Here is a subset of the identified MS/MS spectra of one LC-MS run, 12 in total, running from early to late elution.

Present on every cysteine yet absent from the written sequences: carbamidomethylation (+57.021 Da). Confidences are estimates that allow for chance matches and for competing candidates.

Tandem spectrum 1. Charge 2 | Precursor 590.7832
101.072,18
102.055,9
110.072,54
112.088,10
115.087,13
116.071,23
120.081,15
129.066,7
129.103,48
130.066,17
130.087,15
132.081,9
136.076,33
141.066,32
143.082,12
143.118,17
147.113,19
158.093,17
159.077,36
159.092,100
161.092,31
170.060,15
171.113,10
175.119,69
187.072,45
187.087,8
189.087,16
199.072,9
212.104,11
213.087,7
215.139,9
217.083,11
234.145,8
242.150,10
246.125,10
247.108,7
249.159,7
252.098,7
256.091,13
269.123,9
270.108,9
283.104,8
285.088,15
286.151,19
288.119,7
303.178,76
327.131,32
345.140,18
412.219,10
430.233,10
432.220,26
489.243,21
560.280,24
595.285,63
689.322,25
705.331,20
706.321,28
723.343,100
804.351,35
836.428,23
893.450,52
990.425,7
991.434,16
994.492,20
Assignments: {"y1": 175.119, "y2": 303.178, "y3": 432.220, "y4": 595.285, "y5": 723.343, "y6": 836.428, "y7": 893.450, "y8": 994.492, "b2": 187.072, "b3": 288.119, "b4": 345.140, "y1-NH3": 158.093, "y2-NH3": 286.151, "y5-H2O": 705.331, "y5-NH3": 706.321, "y8-NH3++": 489.243, "b3-H2O": 270.108, "b4-H2O": 327.131, "a2": 159.077, "int(GI-CO)": 143.118, "int(GI)": 171.113, "int(DT-H2O)": 199.072, "int(DT)": 217.083, "int(IQ)": 242.150, "immonium Q": 101.072, "immonium E": 102.055, "immonium R-NH3": 112.088, "immonium Y": 136.076}
Suggested sequence: ADTGIQYEQR
Confidence in the match: high
Runners-up: none close
Modifications: none
Elemental formula: C49H77N15O19
Share of listed intensity explained: 55%
Backbone bonds with an ion: 8 of 9
Likely also present: TSWDEAGEQR, charge 2, m/z 589.76; its peaks: b2 189.087, y5 560.280, y6 689.322, y7 804.351, y8 990.425

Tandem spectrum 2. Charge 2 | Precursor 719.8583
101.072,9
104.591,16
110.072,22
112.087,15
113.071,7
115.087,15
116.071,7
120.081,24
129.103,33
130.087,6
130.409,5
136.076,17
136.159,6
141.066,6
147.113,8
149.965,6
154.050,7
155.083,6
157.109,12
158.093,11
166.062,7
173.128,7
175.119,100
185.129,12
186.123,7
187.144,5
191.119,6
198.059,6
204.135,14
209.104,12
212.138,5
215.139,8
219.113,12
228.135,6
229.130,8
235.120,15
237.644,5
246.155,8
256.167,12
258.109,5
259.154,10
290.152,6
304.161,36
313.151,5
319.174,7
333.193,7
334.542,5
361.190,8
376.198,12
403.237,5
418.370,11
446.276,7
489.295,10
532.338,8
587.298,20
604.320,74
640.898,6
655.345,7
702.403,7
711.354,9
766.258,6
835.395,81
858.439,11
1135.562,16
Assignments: {"y1": 175.119, "y2": 304.161, "y7": 835.395, "b4": 489.295, "b5": 604.320, "b10": 1135.562, "y1-H2O": 157.109, "y1-NH3": 158.093, "b5-NH3": 587.298, "int(GK)": 186.123, "int(FGK)": 333.193, "immonium R-NH3": 112.087, "immonium F": 120.081}
Suggested sequence: RFGKDPFTGEER
Confidence in the match: fairly high
Runners-up: none close
Modifications: none
Elemental formula: C63H95N19O20
Share of listed intensity explained: 47%
Backbone bonds with an ion: 4 of 11

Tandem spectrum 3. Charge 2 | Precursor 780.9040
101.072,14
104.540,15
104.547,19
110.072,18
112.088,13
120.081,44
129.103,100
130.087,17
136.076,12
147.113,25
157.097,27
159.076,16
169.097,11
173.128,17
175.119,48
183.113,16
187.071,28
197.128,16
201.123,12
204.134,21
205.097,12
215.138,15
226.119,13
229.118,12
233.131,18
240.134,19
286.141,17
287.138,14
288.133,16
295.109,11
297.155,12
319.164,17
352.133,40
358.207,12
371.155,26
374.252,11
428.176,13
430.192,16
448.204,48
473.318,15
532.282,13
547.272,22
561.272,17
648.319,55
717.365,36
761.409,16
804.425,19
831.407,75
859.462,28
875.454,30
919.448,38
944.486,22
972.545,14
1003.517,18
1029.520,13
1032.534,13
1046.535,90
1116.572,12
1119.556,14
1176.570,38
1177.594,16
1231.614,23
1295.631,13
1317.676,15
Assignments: {"y1": 175.119, "y5": 532.282, "y8": 875.454, "y9": 1003.517, "y12": 1317.676, "b9": 1029.520, "b2-H2O": 226.119, "b4-NH3": 428.176, "immonium Q": 101.072, "immonium R-NH3": 112.088}
Suggested sequence: KDSNLQTIESVNGR
Confidence in the match: fairly high
Runners-up: none close
Modifications: none
Elemental formula: C63H109N21O25
Share of listed intensity explained: 13%
Backbone bonds with an ion: 5 of 13
Likely also present: VGAGSDTLGEEAVAKR, charge 2, m/z 780.40; its peaks: b2 157.097, y3 374.252, y4 473.318, y8 859.462, y9 972.545

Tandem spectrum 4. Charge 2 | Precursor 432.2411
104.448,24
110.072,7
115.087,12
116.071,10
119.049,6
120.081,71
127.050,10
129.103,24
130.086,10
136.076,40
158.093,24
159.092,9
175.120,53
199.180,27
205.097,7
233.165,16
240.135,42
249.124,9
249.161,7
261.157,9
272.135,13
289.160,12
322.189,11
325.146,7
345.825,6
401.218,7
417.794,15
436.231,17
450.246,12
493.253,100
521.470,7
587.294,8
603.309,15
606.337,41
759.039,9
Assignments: {"y1": 175.120, "y3": 289.160, "y4": 436.231, "y5": 493.253, "y6": 606.337, "y1-NH3": 158.093, "y3-NH3": 272.135, "b2-H2O": 127.050, "b3-H2O": 240.135, "int(GF)": 205.097, "immonium F": 120.081}
Suggested sequence: GSLIGFGGR
Confidence in the match: high
Runners-up: none close
Modifications: none
Elemental formula: C38H62N12O11
Share of listed intensity explained: 56%
Backbone bonds with an ion: 5 of 8

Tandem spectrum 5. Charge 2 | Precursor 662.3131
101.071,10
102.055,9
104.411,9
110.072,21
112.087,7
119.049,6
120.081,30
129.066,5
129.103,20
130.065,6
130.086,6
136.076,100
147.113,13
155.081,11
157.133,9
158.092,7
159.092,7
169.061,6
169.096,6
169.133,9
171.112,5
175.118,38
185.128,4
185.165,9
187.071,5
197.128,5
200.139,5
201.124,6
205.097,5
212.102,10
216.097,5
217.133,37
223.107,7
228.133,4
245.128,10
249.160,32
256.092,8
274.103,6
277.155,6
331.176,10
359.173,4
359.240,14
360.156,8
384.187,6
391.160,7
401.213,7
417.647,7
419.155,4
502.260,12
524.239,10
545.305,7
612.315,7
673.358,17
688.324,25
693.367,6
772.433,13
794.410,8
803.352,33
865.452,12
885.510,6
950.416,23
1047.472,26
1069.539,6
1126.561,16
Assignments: {"y1": 175.118, "y3": 401.213, "y4": 502.260, "y6": 688.324, "y7": 803.352, "y8": 950.416, "y9": 1047.472, "y9++": 524.239, "b2": 277.155, "y1-NH3": 158.092, "y3-NH3": 384.187, "a2": 249.160, "int(PF-CO)": 217.133, "int(PF)": 245.128, "int(PFD)": 360.156, "immonium E": 102.055, "immonium R-NH3": 112.087, "immonium F": 120.081, "immonium Y": 136.076}
Suggested sequence: YLPFDGETPER
Confidence in the match: high
Runners-up: none close
Modifications: none
Elemental formula: C60H86N14O20
Share of listed intensity explained: 54%
Backbone bonds with an ion: 7 of 10
Likely also present: EGSYLVQADLAR, charge 2, m/z 661.34; its peaks: b2 187.071, b3 274.103, y3 359.240, y5 545.305, y6 673.358, y7 772.433, y8 885.510

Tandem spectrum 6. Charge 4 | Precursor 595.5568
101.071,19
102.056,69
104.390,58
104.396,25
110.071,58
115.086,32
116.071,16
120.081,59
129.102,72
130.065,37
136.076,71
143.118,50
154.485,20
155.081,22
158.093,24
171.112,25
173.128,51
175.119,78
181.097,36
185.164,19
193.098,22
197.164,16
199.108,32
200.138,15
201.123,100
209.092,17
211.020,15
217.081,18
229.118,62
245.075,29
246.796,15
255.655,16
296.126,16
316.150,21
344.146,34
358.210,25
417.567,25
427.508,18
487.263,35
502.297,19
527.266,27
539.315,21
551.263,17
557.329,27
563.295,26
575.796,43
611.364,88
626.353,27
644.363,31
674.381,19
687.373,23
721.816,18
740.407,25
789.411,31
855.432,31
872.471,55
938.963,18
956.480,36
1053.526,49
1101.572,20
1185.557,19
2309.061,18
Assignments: {"y4": 358.210, "y6": 611.364, "y7": 740.407, "y8": 855.432, "y9": 956.480, "y10": 1053.526, "y10++": 527.266, "y11++": 575.796, "b5": 557.329, "b6": 644.363, "b8": 872.471, "y1-H2O": 129.102, "b5-H2O": 539.315, "b6-H2O": 626.353, "int(LDS)": 316.150, "int(DLD)": 344.146, "immonium E": 102.056}
Suggested sequence: KLDSISLDLDEPPTDEPRPGGK
Confidence in the match: fairly high
Runners-up: none close
Modifications: none
Elemental formula: C102H167N27O38
Share of listed intensity explained: 33%
Backbone bonds with an ion: 10 of 21

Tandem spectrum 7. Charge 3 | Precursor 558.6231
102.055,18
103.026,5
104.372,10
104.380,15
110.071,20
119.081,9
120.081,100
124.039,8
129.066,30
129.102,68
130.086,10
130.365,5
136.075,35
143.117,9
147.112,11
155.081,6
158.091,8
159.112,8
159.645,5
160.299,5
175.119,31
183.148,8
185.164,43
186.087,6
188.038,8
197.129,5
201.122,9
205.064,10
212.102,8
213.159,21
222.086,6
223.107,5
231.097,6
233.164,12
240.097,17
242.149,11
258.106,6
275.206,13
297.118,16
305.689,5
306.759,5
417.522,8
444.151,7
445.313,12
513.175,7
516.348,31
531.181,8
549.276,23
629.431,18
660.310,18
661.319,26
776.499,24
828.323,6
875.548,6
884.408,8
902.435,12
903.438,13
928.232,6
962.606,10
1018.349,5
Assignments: {"y1": 147.112, "y2": 275.206, "y4": 445.313, "y5": 516.348, "y6": 629.431, "y7": 776.499, "y9": 962.606, "b2": 258.106, "y1-H2O": 129.102, "y1-NH3": 130.086, "b2-H2O": 240.097, "b3-H2O": 297.118, "b4-H2O": 444.151, "b5-H2O": 531.181, "a1": 102.055, "int(IAG)": 242.149, "immonium F": 120.081, "immonium Y": 136.075}
Suggested sequence: EQGM[+15.9949]SYSVFIAGLKK
Confidence in the match: high
Runners-up: none close
Modifications: oxidation on M4
Elemental formula: C75H120N18O23S
Share of listed intensity explained: 47%
Backbone bonds with an ion: 8 of 14

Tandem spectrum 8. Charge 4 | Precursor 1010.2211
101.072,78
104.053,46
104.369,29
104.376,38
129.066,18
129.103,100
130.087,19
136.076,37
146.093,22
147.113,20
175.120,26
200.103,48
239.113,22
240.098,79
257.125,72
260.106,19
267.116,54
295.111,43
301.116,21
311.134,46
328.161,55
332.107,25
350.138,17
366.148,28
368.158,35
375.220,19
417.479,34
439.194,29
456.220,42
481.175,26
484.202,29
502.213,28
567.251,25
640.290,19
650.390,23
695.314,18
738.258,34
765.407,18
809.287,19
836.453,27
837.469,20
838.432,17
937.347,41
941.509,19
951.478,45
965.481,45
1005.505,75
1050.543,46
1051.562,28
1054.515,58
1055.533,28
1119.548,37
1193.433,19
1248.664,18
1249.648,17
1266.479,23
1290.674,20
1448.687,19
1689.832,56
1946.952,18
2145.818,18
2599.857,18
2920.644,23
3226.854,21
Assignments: {"y1": 147.113, "y3": 375.220, "y5": 650.390, "y6": 765.407, "y7": 836.453, "y8": 951.478, "y9": 1050.543, "y15": 1689.832, "b2": 295.111, "b3": 366.148, "b4": 481.175, "y1-H2O": 129.103, "y1-NH3": 130.087, "a2": 267.116, "int(ADN)": 301.116, "int(QAQ)": 328.161, "int(QAQQ)": 456.220, "int(PVDDNV)": 640.290, "immonium Q": 101.072, "immonium M": 104.053, "immonium Y": 136.076}
Suggested sequence: MYADMQAQQQAQQQQAADNAKPVDDNVVDADFKEVK
Confidence in the match: fairly high
Runners-up: none close
Modifications: none
Elemental formula: C169H265N49O62S2
Share of listed intensity explained: 39%
Backbone bonds with an ion: 11 of 35

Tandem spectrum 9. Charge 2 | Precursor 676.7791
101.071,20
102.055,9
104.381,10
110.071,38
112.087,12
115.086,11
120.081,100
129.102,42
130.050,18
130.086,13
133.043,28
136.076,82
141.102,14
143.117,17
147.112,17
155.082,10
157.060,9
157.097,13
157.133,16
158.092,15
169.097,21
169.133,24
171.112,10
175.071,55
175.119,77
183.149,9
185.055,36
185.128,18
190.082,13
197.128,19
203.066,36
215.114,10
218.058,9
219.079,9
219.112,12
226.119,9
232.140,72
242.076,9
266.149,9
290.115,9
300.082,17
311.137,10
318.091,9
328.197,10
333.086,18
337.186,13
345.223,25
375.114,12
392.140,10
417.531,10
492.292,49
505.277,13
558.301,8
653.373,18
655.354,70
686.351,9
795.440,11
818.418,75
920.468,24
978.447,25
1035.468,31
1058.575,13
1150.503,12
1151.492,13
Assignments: {"y1": 175.119, "y2": 232.140, "y3": 345.223, "y4": 492.292, "y5": 655.354, "y6": 818.418, "y7": 978.447, "y8": 1035.468, "y9": 1150.503, "b2": 203.066, "b3": 318.091, "b4": 375.114, "y1-NH3": 158.092, "y2-NH3": 215.114, "y3-NH3": 328.197, "b2-H2O": 185.055, "b3-H2O": 300.082, "a2": 175.071, "int(IG-CO)": 143.117, "int(IG)": 171.112, "int(GC)": 218.058, "int(YF)": 311.137, "int(DGC)": 333.086, "immonium R-NH3": 112.087, "immonium F": 120.081, "immonium C(cam)": 133.043, "immonium Y": 136.076}
Suggested sequence: DSDGCYYFIGR
Confidence in the match: high
Runners-up: none close
Modifications: only the fixed ones
Elemental formula: C59H81N15O20S
Share of listed intensity explained: 63%
Backbone bonds with an ion: 9 of 10

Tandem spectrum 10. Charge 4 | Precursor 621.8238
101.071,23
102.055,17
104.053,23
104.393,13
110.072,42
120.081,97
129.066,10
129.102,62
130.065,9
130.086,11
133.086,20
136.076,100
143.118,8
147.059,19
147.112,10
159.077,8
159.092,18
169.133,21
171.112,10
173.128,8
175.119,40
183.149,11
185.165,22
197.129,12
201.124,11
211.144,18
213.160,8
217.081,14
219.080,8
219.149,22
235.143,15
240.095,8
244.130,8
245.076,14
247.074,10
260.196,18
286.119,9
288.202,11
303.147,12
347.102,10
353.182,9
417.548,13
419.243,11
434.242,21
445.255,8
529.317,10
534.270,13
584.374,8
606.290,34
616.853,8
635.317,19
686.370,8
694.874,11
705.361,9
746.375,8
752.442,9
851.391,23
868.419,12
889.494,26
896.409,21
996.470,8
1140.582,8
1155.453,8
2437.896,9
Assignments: {"y1": 175.119, "y2": 288.202, "y3": 419.243, "y4": 534.270, "y5": 635.317, "y7": 851.391, "b7": 752.442, "b8": 889.494, "b8++": 445.255, "b11++": 616.853, "b13-H2O++": 694.874, "immonium Q": 101.071, "immonium E": 102.055, "immonium M": 104.053, "immonium H": 110.072, "immonium F": 120.081}
Suggested sequence: RQGPILSHPVFSSVQSETDMLR
Confidence in the match: fairly high
Runners-up: none close
Modifications: none
Elemental formula: C107H174N32O34S
Share of listed intensity explained: 34%
Backbone bonds with an ion: 9 of 21

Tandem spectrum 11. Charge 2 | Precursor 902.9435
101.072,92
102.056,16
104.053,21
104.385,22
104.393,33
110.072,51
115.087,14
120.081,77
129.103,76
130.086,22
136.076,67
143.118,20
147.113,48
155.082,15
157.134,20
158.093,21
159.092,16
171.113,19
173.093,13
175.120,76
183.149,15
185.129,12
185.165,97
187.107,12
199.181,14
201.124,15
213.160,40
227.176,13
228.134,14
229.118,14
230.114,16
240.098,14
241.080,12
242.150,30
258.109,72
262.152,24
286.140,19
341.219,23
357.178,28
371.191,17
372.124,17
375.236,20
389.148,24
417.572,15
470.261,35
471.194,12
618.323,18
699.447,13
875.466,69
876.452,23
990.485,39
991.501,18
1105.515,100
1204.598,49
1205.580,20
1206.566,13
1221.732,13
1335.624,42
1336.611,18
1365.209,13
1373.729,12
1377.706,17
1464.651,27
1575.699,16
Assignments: {"y1": 175.120, "y2": 262.152, "y3": 375.236, "y5": 618.323, "y8": 875.466, "y9": 990.485, "y10": 1105.515, "y12": 1335.624, "y13": 1464.651, "b2": 213.160, "b3": 341.219, "b4": 470.261, "y1-NH3": 158.093, "y14-NH3": 1575.699, "a2": 185.165, "int(LNE)": 357.178, "int(IQE)": 371.191, "int(QEM)": 389.148, "immonium Q": 101.072, "immonium E": 102.056, "immonium M": 104.053}
Suggested sequence: VIQEMVDDGSLNEISR
Confidence in the match: high
Runners-up: none close
Modifications: none
Elemental formula: C74H125N21O29S
Share of listed intensity explained: 45%
Backbone bonds with an ion: 10 of 15

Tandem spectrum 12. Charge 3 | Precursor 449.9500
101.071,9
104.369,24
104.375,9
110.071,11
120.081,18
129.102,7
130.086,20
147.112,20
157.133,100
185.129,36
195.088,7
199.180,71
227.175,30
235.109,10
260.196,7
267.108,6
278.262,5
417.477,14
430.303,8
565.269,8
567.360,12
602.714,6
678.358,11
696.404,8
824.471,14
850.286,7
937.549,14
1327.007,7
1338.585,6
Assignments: {"y1": 147.112, "y2": 260.196, "y4": 430.303, "y5": 567.360, "y6": 696.404, "y7": 824.471, "y8": 937.549, "b2": 185.129, "y1-H2O": 129.102, "y1-NH3": 130.086, "a2": 157.133, "int(HG)": 195.088, "int(LL-CO)": 199.180, "int(LL)": 227.175, "int(EH)": 267.108, "immonium Q": 101.071, "immonium H": 110.071}
Suggested sequence: ALLLLQEHGLIK
Confidence in the match: high
Runners-up: none close
Modifications: none
Elemental formula: C63H110N16O16
Share of listed intensity explained: 75%
Backbone bonds with an ion: 8 of 11

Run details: Sample source (organism): Bordetella bronchiseptica. The study examines how Bordetella species cope with copper excess. Bacteria grown in Stainer-Scholte medium with or without 2 mM CuSO4 were analysed by shotgun proteomics of soluble and insoluble fractions to find copper-induced proteins. Conditions of this sample: material: cells; medium: Stainer-Scholte medium. enzyme=trypsin. Spectra were acquired on Q Exactive.